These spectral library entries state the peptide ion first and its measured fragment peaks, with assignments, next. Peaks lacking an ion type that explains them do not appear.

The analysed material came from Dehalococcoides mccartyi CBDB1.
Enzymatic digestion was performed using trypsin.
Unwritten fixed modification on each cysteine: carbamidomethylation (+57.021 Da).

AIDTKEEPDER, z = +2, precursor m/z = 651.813
1. 157.133, 284 "a2"
2. 175.119, 140 "y1"
3. 185.128, 119 "b2"
4. 300.156, 178 "b3"
5. 304.161, 999 "y2"
6. 401.203, 168 "b4"
7. 502.239, 207 "y8^2"
8. 516.242, 230 "y4"
9. 529.296, 101 "b5"
10. 559.752, 678 "y9^2"
11. 645.284, 268 "y5"
12. 658.338, 124 "b6"
13. 774.325, 674 "y6"
14. 787.383, 212 "b7"
15. 902.426, 202 "y7"
16. 999.462, 543 "b9"
17. 1003.467, 131 "y8"
18. 1118.495, 333 "y9"
Certainty: secure

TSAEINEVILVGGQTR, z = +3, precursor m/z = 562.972
1. 175.119, 37 "y1"
2. 189.087, 48 "b2"
3. 309.172, 36 "y6^2"
4. 361.169, 35 "a4"
5. 389.165, 30 "b4"
6. 456.248, 43 "internal INEV"
7. 461.248, 168 "y4"
8. 502.252, 45 "b5"
9. 518.268, 999 "y5"
10. 616.292, 32 "b6"
11. 617.338, 630 "y6"
12. 728.319, 33 "b7-NH3"
13. 730.422, 412 "y7"
14. 745.337, 204 "b7"
15. 826.395, 66 "b8-H2O"
16. 827.384, 89 "b8-NH3"
17. 843.504, 198 "y8"
18. 844.404, 235 "b8"
19. 929.495, 33 "a9"
20. 939.470, 54 "b9-H2O"
21. 940.467, 67 "b9-NH3"
22. 957.487, 255 "b9"
23. 1070.578, 53 "b10"
Certainty: probable
Other contenders: TASEINEVILVGGQTR (outside chance)

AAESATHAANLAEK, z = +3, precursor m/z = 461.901
1. 129.102, 140 "y1-H2O"
2. 130.086, 232 "y1-NH3"
3. 143.082, 136 "b2"
4. 147.113, 183 "y1"
5. 258.145, 195 "y2-H2O"
6. 270.108, 68 "internal AES-H2O"
7. 272.124, 52 "b3"
8. 276.154, 186 "y2"
9. 288.120, 52 "internal AES"
10. 310.151, 42 "internal ATH"
11. 347.193, 176 "y3"
12. 427.230, 329 "y8^2"
13. 460.277, 109 "y4"
14. 477.754, 265 "y9^2"
15. 513.273, 216 "y10^2"
16. 547.783, 125 "y11-H2O^2"
17. 556.789, 812 "y11^2"
18. 574.317, 88 "y5"
19. 612.305, 842 "y12-H2O^2"
20. 621.310, 999 "y12^2"
21. 645.357, 299 "y6"
22. 647.824, 137 "y13-H2O^2"
23. 650.289, 42 "b7-H2O"
24. 656.829, 631 "y13^2"
25. 668.302, 84 "b7"
26. 716.394, 523 "y7"
27. 853.454, 317 "y8"
28. 954.501, 135 "y9"
29. 1025.541, 64 "y10"
30. 1112.569, 44 "y11"
Certainty: secure

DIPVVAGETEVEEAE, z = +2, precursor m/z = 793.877
1. 148.061, 619 "y1"
2. 201.087, 149 "y2-H2O"
3. 201.123, 437 "a2"
4. 219.098, 999 "y2"
5. 229.118, 241 "b2"
6. 296.197, 266 "internal PVV"
7. 326.171, 246 "b3"
8. 348.139, 179 "y3"
9. 358.160, 138 "internal EVE"
10. 367.233, 131 "internal PVVA"
11. 397.245, 114 "a4"
12. 425.240, 262 "b4"
13. 477.184, 142 "y4"
14. 496.313, 116 "a5"
15. 524.308, 284 "b5"
16. 553.298, 293 "internal PVVAGE"
17. 595.344, 141 "b6"
18. 652.371, 117 "b7"
19. 781.408, 160 "b8"
20. 882.456, 703 "b9"
21. 993.485, 285 "b10-H2O"
22. 1011.497, 624 "b10"
23. 1239.620, 176 "b12"
Certainty: secure